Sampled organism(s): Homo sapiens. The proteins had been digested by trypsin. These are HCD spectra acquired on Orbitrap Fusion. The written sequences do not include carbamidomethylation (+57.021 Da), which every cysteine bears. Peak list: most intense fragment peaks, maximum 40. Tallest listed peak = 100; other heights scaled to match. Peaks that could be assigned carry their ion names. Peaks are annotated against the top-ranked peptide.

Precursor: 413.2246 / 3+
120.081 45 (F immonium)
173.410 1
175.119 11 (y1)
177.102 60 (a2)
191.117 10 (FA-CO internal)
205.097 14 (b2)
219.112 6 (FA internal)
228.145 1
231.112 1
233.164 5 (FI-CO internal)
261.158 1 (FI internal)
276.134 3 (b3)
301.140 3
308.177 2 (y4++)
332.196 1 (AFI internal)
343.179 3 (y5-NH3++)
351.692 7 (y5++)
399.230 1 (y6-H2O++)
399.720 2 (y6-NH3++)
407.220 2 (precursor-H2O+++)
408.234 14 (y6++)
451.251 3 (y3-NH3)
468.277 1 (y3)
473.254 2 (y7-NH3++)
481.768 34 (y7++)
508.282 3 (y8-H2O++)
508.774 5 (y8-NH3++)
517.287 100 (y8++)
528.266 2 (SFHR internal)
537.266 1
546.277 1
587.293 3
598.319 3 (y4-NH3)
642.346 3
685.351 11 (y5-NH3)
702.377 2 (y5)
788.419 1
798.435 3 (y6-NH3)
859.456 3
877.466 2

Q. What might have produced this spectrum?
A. GFAFISFHRR
Conf.: confident